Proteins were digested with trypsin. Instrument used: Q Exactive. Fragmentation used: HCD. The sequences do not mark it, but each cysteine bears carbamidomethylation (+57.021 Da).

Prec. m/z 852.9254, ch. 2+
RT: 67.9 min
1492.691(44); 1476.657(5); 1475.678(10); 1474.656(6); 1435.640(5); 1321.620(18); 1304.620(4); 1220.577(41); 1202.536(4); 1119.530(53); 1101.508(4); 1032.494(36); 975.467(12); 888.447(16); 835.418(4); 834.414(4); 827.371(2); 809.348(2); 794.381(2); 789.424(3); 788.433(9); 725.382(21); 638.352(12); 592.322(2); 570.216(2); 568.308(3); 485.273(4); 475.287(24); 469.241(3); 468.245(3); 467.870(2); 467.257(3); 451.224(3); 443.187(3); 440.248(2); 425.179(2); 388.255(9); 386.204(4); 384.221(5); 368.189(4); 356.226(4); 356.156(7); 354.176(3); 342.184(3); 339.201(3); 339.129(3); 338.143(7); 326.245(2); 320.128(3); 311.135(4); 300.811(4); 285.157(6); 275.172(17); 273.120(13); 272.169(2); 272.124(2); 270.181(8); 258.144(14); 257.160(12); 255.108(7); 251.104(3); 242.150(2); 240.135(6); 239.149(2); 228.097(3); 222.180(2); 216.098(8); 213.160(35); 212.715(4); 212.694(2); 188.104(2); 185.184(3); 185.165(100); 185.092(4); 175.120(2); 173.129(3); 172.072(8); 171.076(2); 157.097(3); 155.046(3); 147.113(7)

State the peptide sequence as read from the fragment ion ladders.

A neutral mass of 1703.836 Da follows from the precursor at m/z 852.9254 with charge 2+.

y series read C-terminus first; origin at water plus a proton (19.018):
y1 147.113: +128.095 = K
y2 275.172: +128.059 = Q
y3 388.255: +113.083 = L/I
y4 475.287: +87.032 = S
y5 638.352: +163.065 = Y
y6 725.382: +87.030 = S
y7 888.447: +163.065 = Y
y9 1032.494: +144.047 = a gap that fits G + S (order open)
y10 1119.530: +87.036 = S
y11 1220.577: +101.047 = T
y12 1321.620: +101.043 = T
y14 1492.691: +171.071 = a gap that fits G + N (order open)
Gap from the last y ion to MH+: 212.15 = a gap that fits L/I + V (order open)

The b series goes from the N-terminus, and its starting value is a proton (1.007):
b2 213.160: +212.153 = a gap that fits L/I + V (order open)
b3 270.181: +57.021 = G
b4 384.221: +114.040 = N
b5 485.273: +101.052 = T

That gives [212.153]GNTTS[144.047]YSYSLQK; these steps do not settle the rest. Each L may be isoleucine.

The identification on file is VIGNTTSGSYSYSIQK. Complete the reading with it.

Gap 212.153 -> VI (212.152)
Gap 144.047 -> GS (144.053)
Peptide mass: 1703.837 Da (calculated).

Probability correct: 99%
Fragment annotation: y1 +K 147.113, y2 +Q 275.172, y3 +I 388.255, y4 +S 475.287, y5 +Y 638.352, y6 +S 725.382, y7 +Y 888.447, y9 +GS 1032.494, y10 +S 1119.530, y11 +T 1220.577, y12 +T 1321.620, y14 +GN 1492.691, b2 +VI 213.160, b3 +G 270.181, b4 +N 384.221, b5 +T 485.273, y2-H2O 257.160, y2-NH3 258.144, y15-H2O²⁺ 794.381, b5-H2O 467.257, b5-NH3 468.245, b6-H2O 568.308, a2 185.165, a4 356.226, GN internal 172.072, NT-CO internal 188.104, NT internal 216.098, IQ internal 242.150, SY internal 251.104, GNT-H2O internal 255.108, GNT internal 273.120, IGN internal 285.157, IGNT internal 386.204